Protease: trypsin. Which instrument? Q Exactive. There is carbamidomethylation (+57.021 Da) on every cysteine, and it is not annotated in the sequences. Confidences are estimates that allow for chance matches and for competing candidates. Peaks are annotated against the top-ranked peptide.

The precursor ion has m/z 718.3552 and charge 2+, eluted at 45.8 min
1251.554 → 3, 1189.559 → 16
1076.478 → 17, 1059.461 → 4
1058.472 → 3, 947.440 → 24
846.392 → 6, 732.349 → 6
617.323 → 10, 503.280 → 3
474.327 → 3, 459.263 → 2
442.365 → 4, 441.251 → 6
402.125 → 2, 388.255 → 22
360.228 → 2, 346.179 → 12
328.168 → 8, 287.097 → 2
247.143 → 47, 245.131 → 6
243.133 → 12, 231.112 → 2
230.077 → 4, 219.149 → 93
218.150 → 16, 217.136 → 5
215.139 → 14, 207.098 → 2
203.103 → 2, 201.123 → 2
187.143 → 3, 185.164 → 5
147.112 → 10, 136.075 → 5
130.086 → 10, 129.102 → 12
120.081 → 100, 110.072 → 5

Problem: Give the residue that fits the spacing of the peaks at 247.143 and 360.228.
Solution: The gap is 113.085, which matches leucine or isoleucine (L/I), residue mass 113.084.

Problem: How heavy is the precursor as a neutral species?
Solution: Mass (neutral) 1434.696 Da, computed as (m/z − 1.00728) × 2.

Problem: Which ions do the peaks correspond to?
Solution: 120.08 (immonium F), 129.10 (y1-H2O), 130.09 (y1-NH3), 147.11 (y1), 201.12 (y2-NH3), 215.14 (IE-CO internal), 218.15 (y2), 219.15 (a2), 230.08 (ND internal), 243.13 (IE internal), 247.14 (b2), 287.10 (NDG internal), 360.23 (b3), 388.26 (y4), 402.13 (DNDG internal), 503.28 (y5), 617.32 (y6), 732.35 (y7), 846.39 (y8), 947.44 (y9), 1058.47 (y10-H2O), 1059.46 (y10-NH3), 1076.48 (y10), 1189.56 (y11)

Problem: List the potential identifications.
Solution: FVIETNDNDGIAK (firm)

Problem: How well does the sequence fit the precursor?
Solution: The theoretical value, m/z 718.3568, yields a relative error of -2.2 ppm.

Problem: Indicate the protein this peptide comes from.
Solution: Cof-like hydrolase (HMPREF9195_01041, A0AA87NSI2, Treponema medium), residues 235 to 247.

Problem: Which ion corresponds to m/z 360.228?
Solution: m/z 360.228 is identified as b3, representing the first 3 residues (FVI), charge 1+.

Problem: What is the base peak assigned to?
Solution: What appears at m/z 120.081 is immonium F, namely the immonium ion of phenylalanine.